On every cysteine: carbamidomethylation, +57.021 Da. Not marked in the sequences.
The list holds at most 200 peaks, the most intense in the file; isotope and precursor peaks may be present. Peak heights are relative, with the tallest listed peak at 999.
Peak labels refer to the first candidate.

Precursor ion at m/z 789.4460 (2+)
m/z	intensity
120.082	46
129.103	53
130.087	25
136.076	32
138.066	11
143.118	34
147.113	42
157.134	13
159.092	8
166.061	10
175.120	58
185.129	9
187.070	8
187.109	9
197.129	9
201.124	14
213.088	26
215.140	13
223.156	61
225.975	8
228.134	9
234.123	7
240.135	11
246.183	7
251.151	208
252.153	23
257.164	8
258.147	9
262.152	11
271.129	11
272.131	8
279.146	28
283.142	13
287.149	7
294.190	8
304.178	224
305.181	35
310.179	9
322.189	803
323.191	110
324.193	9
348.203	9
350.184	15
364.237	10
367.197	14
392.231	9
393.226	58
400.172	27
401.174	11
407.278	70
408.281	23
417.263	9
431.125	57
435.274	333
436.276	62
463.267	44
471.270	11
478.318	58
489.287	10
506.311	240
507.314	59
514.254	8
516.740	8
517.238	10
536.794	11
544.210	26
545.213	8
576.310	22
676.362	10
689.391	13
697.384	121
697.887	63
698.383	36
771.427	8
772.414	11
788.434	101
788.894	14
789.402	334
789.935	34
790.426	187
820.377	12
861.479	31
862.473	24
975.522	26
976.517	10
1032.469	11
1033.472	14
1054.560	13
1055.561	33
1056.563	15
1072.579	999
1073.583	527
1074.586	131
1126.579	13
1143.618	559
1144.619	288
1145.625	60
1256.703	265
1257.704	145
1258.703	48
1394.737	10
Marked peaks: a2 (157.134) | y1 (175.120) | b2 (185.129) | TI-18 internal (197.129) | IS internal (201.124) | TI internal (215.140) | IH-28 internal (223.156) | GVA internal (228.134) | ISG-18 internal (240.135) | IH internal (251.151) | IH internal+i (252.153) | ISG internal (258.147) | y2 (262.152) | APN internal (283.142) | a3 (294.190) | b3-18 (304.178) | b3-18+i (305.181) | b3 (322.189) | b3+i (323.191) | b3+2i (324.193) | IHL internal (364.237) | a4 (407.278) | a4+i (408.281) | b4-18 (417.263) | b4 (435.274) | b4+i (436.276) | y5-18 (471.270) | a5 (478.318) | b5 (506.311) | b5+i (507.314) | y11^2 (536.794) | y6 (576.310) | y7 (689.391) | y14^2 (697.384) | y14^2+i (697.887) | y14^2+2i (698.383) | y9 (861.479) | y10 (975.522) | y10+i (976.517) | y11-18 (1054.560) | y11-17 (1055.561) | y11-17+i (1056.563) | y11 (1072.579) | y11+i (1073.583) | y11+2i (1074.586) | y12 (1143.618) | y12+i (1144.619) | y12+2i (1145.625) | y13 (1256.703) | y13+i (1257.704) | y13+2i (1258.703)
Hits: {"AIHLAPNATISGVASR": "high"}
Chemical formula: C68H116N22O21
Cleavages seen: 10 of 15
Protein match: Uncharacterized oxidoreductase At4g09670 (At4g09670, Q9SZ83)
Order not shown by the fragments: A1-I2, A8-T9, S11-A14

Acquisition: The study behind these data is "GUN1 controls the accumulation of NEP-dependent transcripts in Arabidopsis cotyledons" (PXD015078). This sample is of Arabidopsis thaliana origin. Proteolytic enzyme: trypsin. The peptides were measured on Q Exactive.